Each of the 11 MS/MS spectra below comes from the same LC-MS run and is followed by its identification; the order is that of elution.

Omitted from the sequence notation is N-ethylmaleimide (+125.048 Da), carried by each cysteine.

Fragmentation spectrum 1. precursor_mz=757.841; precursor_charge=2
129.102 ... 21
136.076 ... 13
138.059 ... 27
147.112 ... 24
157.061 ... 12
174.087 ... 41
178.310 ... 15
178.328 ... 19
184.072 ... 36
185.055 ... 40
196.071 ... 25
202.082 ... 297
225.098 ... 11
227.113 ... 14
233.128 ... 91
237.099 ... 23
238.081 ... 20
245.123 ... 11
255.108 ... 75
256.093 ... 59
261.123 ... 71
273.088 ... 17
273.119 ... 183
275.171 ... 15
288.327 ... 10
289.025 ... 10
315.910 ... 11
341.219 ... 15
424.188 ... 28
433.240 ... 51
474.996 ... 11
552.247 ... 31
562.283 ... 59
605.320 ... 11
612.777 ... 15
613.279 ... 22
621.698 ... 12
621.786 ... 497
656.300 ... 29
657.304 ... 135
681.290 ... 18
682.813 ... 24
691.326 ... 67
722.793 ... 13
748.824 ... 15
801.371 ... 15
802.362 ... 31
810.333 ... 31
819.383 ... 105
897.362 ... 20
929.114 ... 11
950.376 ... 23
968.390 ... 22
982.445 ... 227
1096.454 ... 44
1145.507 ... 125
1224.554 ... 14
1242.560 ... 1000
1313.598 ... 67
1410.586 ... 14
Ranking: {"NSAPYYQEESAQK": "99%"}
Chemical formula: C65H95N17O25
Monoisotopic mass: 1513.6685 Da
Intensity explained: 88%
Peak annotations: 1242.560 [y10], 621.786 [y10++], 202.082 [b2], 982.445 [y8], 273.119 [b3], 657.304 [y11++], 1145.507 [y9], 819.383 [y7], 233.128 [int(PY-CO)], 255.108 [b3-H2O], 261.123 [int(PY)], 691.326 [y6], 1313.598 [y11], 562.283 [y5], 256.093 [b3-NH3], 433.240 [y4], 174.087 [a2], 185.055 [b2-NH3], 184.072 [b2-H2O], 552.247 [int(PYYQ)], 802.362 [y7-NH3], 810.333 [int(PYYQEE)], 424.188 [int(PYY)], 147.112 [y1], 613.279 [y10-H2O++ iso1], 129.102 [y1-H2O], 681.290 [int(PYYQE)], 801.371 [y7-H2O], 612.777 [y10-H2O++], 275.171 [y2], 1224.554 [y10-H2O], 136.076 [immonium Y], 245.123 [a3]

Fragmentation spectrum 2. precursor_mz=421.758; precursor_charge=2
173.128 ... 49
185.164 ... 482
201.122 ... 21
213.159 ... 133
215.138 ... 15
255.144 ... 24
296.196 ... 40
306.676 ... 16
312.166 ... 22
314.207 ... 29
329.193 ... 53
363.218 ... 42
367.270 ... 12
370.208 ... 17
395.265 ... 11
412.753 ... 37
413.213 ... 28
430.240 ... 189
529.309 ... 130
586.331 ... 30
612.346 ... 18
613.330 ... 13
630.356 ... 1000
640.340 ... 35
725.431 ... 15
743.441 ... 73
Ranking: {"VITVTGPR": "99%"}
Chemical formula: C37H67N11O11
Monoisotopic mass: 841.5022 Da
Intensity explained: 96%
Peak annotations: 630.356 [y6], 185.164 [a2], 430.240 [y4], 213.159 [b2], 529.309 [y5], 743.441 [y7], 329.193 [y3], 173.128 [int(TV-CO)], 363.218 [y7-H2O++], 296.196 [b3-H2O], 412.753 [precursor-H2O++], 314.207 [b3], 413.213 [y4-NH3], 255.144 [y2-NH3], 312.166 [y3-NH3], 201.122 [int(TV)], 612.346 [y6-H2O], 306.676 [y6-H2O++], 725.431 [y7-H2O], 215.138 [int(IT)], 613.330 [y6-NH3], 395.265 [b4-H2O]

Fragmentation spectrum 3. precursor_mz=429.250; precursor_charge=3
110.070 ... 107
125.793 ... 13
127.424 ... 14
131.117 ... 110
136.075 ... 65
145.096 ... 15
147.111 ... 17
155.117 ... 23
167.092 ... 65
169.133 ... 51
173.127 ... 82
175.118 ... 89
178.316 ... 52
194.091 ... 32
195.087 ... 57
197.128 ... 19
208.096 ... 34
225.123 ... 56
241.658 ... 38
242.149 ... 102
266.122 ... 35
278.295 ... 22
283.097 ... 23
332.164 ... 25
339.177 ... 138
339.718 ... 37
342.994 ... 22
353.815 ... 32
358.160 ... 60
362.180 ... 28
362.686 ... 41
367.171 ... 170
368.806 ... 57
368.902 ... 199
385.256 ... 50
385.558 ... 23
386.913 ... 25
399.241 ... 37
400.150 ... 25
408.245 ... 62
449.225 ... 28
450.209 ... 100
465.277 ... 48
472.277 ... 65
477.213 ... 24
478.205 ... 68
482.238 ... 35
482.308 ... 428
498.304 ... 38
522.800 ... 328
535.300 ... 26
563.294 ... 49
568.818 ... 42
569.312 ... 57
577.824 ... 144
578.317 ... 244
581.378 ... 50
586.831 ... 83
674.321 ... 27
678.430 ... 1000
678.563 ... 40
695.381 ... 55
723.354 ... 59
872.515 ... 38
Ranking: {"IQTAGHPVPPLR": "99%"}
Chemical formula: C58H96N18O15
Monoisotopic mass: 1284.7303 Da
Intensity explained: 64%
Peak annotations: 678.430 [y6], 482.308 [y4], 522.800 [y10++], 578.317 [y11-NH3++], 367.171 [int(TAGH)], 577.824 [y11-H2O++], 110.070 [immonium H], 242.149 [b2], 175.118 [y1], 586.831 [y11++], 167.092 [int(GH-CO)], 472.277 [y9++], 408.245 [y7++], 195.087 [int(GH)], 225.123 [b2-NH3], 169.133 [int(PV-CO)], 385.256 [y3], 581.378 [y5], 465.277 [y4-NH3], 872.515 [y8], 241.658 [y4++], 339.718 [y6++], 197.128 [int(PV)]

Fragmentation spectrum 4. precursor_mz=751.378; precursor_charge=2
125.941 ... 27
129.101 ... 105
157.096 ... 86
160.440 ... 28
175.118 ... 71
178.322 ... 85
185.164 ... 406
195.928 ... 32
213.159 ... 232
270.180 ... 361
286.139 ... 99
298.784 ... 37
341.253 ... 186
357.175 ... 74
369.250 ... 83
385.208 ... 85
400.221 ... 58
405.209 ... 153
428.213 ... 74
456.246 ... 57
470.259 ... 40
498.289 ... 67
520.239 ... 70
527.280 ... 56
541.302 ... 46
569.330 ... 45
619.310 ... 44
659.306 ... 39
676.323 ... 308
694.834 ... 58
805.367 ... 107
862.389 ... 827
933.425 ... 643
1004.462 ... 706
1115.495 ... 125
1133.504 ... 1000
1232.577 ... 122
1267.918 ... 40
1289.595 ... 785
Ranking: {"IVGVEAAGEGVDTER": "99%"}
Chemical formula: C62H104N18O25
Monoisotopic mass: 1500.7420 Da
Intensity explained: 92%
Peak annotations: 1133.504 [y11], 862.389 [y8], 1289.595 [y13], 1004.462 [y10], 933.425 [y9], 185.164 [a2], 270.180 [b3], 676.323 [y6], 213.159 [b2], 341.253 [a4], 405.209 [y3], 1115.495 [y11-H2O], 1232.577 [y12], 805.367 [y7], 129.101 [int(VG-CO)], 286.139 [int(GVE)], 157.096 [int(VG)], 385.208 [int(VGVE)], 369.250 [b4], 357.175 [int(GVEA)], 175.118 [y1], 520.239 [y4], 498.289 [b5], 694.834 [y14++], 569.330 [b6], 619.310 [y5], 659.306 [y6-NH3]

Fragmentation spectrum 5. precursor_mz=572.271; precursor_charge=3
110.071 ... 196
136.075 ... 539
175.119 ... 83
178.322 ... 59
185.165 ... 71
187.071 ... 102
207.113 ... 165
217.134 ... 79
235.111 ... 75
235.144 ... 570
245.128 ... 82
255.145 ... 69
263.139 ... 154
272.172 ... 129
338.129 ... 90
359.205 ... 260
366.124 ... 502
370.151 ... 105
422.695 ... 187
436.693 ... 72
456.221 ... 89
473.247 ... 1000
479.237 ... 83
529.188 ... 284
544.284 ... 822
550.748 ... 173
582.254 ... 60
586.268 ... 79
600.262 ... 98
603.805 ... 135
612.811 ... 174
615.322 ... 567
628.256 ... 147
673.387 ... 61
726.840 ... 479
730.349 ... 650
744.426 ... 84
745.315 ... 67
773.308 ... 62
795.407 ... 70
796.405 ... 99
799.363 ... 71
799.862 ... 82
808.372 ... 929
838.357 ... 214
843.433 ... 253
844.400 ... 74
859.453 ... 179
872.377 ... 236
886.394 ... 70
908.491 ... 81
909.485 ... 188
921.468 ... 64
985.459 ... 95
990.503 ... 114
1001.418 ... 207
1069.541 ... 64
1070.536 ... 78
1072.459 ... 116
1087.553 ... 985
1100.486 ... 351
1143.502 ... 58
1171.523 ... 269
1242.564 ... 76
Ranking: {"VYCHPFLDAANSPR": "99%"}
Chemical formula: C77H111N21O22S
Monoisotopic mass: 1713.7933 Da
Intensity explained: 81%
Taxon: Rhodotorula toruloides
Peak annotations: 473.247 [y4], 1087.553 [y10], 808.372 [y13++], 544.284 [y5], 730.349 [y7], 235.144 [a2], 615.322 [y6], 136.075 [immonium Y], 366.124 [int(CH)], 726.840 [y12++], 1100.486 [b8], 529.188 [int(YCH)], 1171.523 [b9], 359.205 [y3], 843.433 [y8], 872.377 [b6], 110.071 [immonium H], 612.811 [y11++], 550.748 [b8++], 263.139 [b2], 628.256 [b4], 603.805 [y11-H2O++], 272.172 [y2], 990.503 [y9], 187.071 [int(DA)], 600.262 [a4], 985.459 [b7], 338.129 [int(CH-CO)], 456.221 [y4-NH3], 175.119 [y1], 245.128 [b2-H2O], 799.862 [y13-NH3++], 586.268 [b9++], 1070.536 [y10-NH3], 1242.564 [b10], 436.693 [b6++], 799.363 [y13-H2O++], 255.145 [y2-NH3], 1069.541 [y10-H2O]

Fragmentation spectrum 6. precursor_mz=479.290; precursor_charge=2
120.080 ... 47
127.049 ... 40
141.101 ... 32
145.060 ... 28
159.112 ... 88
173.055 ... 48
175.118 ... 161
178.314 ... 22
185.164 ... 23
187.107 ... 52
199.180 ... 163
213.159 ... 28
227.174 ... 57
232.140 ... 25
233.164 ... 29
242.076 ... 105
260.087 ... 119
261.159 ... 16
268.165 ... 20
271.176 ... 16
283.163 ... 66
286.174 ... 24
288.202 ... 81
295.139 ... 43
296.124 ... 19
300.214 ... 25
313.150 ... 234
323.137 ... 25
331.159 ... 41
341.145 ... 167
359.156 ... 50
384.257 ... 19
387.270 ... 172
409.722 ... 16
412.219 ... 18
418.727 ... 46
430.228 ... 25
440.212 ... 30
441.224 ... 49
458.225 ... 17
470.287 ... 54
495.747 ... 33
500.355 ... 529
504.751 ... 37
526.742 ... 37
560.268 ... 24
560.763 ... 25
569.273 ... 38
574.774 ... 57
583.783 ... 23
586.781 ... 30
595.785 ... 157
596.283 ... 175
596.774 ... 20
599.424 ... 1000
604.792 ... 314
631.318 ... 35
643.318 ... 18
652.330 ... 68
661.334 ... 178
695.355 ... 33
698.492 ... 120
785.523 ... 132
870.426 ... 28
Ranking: {"GDSVVLVLR": "99%"}
Chemical formula: C42H76N12O13
Monoisotopic mass: 956.5655 Da
Intensity explained: 58%
Taxon: Rhodotorula toruloides
Peak annotations: 599.424 [y5], 500.355 [y4], 387.270 [y3], 341.145 [b4-H2O], 175.118 [y1], 785.523 [y7], 698.492 [y6], 260.087 [b3], 242.076 [b3-H2O], 159.112 [int(SV-CO)], 288.202 [y2], 470.287 [precursor-H2O++], 187.107 [int(SV)], 359.156 [b4], 173.055 [b2], 331.159 [a4], 440.212 [b5-H2O], 213.159 [int(VL)], 145.060 [a2], 300.214 [y5++], 430.228 [a5], 286.174 [int(SVV)], 185.164 [int(VL-CO)], 268.165 [int(SVV-H2O)], 384.257 [y7-H2O++], 458.225 [b5], 271.176 [y2-NH3]

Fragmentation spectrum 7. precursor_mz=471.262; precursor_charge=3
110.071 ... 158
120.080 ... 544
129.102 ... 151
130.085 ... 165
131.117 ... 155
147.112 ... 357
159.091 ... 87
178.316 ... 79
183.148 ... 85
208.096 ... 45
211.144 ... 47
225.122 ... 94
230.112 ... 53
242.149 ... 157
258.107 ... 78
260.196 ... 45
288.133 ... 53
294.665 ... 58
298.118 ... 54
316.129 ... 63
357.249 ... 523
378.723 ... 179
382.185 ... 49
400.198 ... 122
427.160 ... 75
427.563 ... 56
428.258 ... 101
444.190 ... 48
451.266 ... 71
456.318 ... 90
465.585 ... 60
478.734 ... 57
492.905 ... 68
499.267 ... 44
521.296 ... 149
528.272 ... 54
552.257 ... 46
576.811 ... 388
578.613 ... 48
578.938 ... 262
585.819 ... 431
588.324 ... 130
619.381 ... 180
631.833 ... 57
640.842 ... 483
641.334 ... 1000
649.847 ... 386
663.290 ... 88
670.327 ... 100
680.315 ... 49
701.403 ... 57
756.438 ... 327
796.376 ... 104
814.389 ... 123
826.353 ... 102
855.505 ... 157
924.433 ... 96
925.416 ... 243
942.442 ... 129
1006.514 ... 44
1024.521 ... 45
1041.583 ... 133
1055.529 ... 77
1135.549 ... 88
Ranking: {"IQEWVHYVPIK": "99%"}
Chemical formula: C69H102N16O16
Monoisotopic mass: 1410.7660 Da
Intensity explained: 70%
Peak annotations: 641.334 [y10-NH3++], 357.249 [y3], 640.842 [y10-H2O++], 585.819 [y9++], 576.811 [y9-H2O++], 649.847 [y10++], 147.112 [y1], 756.438 [y6], 619.381 [y5], 378.723 [y6++], 130.085 [y1-NH3], 110.071 [immonium H], 855.505 [y7], 242.149 [b2], 129.102 [y1-H2O], 521.296 [y8++], 1041.583 [y8], 400.198 [int(VHY)], 428.258 [y7++], 225.122 [b2-NH3], 456.318 [y4], 1135.549 [b9-NH3], 159.091 [immonium W], 183.148 [int(PI-CO)], 258.107 [int(QE)], 1055.529 [b8], 316.129 [int(EW)], 465.585 [precursor-NH3+++], 478.734 [b7++], 528.272 [b8++], 298.118 [int(EW-H2O)], 288.133 [int(EW-CO)], 230.112 [int(QE-CO)], 444.190 [int(QEW)], 211.144 [int(PI)], 552.257 [int(EWVH)], 260.196 [y2], 499.267 [int(VHYV)]

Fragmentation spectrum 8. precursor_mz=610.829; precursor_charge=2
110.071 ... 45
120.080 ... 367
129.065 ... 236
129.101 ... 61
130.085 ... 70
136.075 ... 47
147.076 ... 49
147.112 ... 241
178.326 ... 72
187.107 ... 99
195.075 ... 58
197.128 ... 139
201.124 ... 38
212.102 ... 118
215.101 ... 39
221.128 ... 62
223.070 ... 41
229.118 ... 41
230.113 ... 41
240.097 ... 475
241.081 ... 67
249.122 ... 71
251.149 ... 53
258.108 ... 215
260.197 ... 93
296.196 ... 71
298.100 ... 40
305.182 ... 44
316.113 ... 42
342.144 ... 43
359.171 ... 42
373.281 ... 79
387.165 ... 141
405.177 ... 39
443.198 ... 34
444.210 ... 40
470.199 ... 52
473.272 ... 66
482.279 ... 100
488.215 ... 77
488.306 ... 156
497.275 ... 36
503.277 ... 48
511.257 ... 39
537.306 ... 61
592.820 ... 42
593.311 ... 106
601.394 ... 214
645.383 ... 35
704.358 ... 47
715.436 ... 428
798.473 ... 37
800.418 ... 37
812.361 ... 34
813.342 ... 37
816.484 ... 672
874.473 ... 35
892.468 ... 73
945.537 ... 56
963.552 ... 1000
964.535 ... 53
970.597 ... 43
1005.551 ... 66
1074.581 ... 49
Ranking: {"EQFTNLDLIK": "99%"}
Chemical formula: C55H89N13O18
Monoisotopic mass: 1219.6449 Da
Intensity explained: 71%
Peak annotations: 963.552 [y8], 816.484 [y7], 240.097 [b2-H2O], 715.436 [y6], 120.080 [immonium F], 147.112 [y1], 258.108 [b2], 601.394 [y5], 488.306 [y4], 387.165 [b3-H2O], 482.279 [y8++], 260.197 [y2], 373.281 [y3], 488.215 [b4-H2O], 249.122 [int(FT)], 130.085 [y1-NH3], 241.081 [b2-NH3], 473.272 [y8-H2O++], 221.128 [int(FT-CO)], 129.101 [y1-H2O], 537.306 [y9-H2O++], 945.537 [y8-H2O], 1074.581 [y9-NH3], 229.118 [int(LD)], 230.113 [a2], 444.210 [int(TNLD)], 405.177 [b3], 201.124 [int(LD-CO)], 798.473 [y7-H2O]

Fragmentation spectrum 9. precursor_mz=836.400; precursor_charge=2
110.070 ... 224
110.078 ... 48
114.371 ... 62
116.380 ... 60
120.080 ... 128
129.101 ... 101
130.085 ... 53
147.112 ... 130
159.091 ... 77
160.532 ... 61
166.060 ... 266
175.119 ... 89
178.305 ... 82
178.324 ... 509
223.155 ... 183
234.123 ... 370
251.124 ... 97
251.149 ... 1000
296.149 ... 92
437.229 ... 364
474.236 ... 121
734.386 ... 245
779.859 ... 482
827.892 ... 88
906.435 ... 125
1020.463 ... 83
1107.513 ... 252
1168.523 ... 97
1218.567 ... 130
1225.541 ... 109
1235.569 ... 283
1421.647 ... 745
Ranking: {"LHWQSNGDFLCVK": "99%"}
Chemical formula: C76H110N20O21S
Monoisotopic mass: 1670.7875 Da
Intensity explained: 69%
Taxon: Rhodotorula toruloides
Peak annotations: 251.149 [b2], 1421.647 [y11], 779.859 [y12++], 437.229 [b3], 1235.569 [y10], 1107.513 [y9], 734.386 [y5], 110.070 [immonium H], 223.155 [a2], 147.112 [y1], 120.080 [immonium F], 906.435 [y7], 474.236 [y3], 129.101 [y1-H2O], 827.892 [precursor-NH3++], 1020.463 [y8], 159.091 [immonium W], 130.085 [y1-NH3]

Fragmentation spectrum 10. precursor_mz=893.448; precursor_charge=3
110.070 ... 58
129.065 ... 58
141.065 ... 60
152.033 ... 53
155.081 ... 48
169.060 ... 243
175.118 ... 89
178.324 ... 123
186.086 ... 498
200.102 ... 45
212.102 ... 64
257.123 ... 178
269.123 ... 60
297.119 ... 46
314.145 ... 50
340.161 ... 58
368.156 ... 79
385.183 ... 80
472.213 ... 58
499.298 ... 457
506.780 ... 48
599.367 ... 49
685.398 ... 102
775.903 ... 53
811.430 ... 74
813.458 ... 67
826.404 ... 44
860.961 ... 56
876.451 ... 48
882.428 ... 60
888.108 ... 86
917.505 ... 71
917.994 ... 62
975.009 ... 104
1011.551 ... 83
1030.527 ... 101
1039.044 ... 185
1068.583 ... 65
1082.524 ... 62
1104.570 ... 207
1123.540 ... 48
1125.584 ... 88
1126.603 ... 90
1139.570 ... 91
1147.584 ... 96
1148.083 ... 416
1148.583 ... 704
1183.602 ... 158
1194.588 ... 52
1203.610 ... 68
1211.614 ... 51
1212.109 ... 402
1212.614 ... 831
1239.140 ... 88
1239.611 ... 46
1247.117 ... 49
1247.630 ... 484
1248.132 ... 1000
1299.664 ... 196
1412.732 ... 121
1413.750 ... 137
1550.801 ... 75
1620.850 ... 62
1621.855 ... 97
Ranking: {"GQAGASMQDLVAHLSSGGPTQSVPQVR": "99%"}
Chemical formula: C111H184N36O39S
Monoisotopic mass: 2677.3242 Da
Intensity explained: 41%
Taxon: Rhodotorula toruloides
Peak annotations: 1212.614 [y12], 186.086 [b2], 499.298 [y4], 169.060 [b2-NH3], 1299.664 [y13], 257.123 [b3], 1412.732 [y14], 685.398 [y6], 1621.855 [y16 iso1], 1147.584 [y22++], 175.118 [y1], 1125.584 [y11], 1011.551 [y9], 385.183 [b5], 368.156 [b5-NH3], 813.458 [y7], 1068.583 [y10], 212.102 [int(GGP)], 1620.850 [y16], 110.070 [immonium H], 472.213 [b6], 1194.588 [b25-NH3++], 1211.614 [y24++], 314.145 [b4], 1247.117 [y25++], 297.119 [b4-NH3], 200.102 [int(AGA)]

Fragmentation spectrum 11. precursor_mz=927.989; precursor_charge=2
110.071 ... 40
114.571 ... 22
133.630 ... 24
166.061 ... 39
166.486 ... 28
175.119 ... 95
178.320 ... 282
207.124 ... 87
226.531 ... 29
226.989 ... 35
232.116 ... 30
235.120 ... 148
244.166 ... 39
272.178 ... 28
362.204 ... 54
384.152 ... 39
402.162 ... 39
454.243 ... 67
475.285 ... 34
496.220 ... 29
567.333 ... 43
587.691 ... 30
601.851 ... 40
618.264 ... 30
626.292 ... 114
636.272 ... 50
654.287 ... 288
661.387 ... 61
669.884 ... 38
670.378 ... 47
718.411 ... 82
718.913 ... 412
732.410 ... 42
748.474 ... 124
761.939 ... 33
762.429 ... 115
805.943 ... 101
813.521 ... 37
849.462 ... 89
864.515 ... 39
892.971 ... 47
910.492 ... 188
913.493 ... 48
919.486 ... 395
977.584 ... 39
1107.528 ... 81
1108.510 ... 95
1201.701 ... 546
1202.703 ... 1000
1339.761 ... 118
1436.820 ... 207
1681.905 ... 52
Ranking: {"ASSSSPHPQLDYLALLR": "90%"}
Chemical formula: C82H131N23O26
Monoisotopic mass: 1853.9636 Da
Intensity explained: 31%
Peak annotations: 1201.701 [y10], 919.486 [precursor-NH3++], 654.287 [b7], 748.474 [y6], 626.292 [a7], 175.119 [y1], 718.411 [y12++], 636.272 [b7-H2O], 110.071 [immonium H], 402.162 [b5-H2O], 669.884 [y11++]

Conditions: The study covers Yarrowia lipolytica and Rhodotorula toruloides. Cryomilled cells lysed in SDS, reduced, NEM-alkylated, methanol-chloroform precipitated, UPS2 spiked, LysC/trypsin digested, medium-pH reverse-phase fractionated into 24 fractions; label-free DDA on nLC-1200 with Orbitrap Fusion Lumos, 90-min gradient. Recorded for this sample: strain: IFO0880; material: cells; method: label-free data-dependent acquisition, Orbitrap Fusion Lumos. Protein cleavage by trypsin. Fragmentation was done with HCD.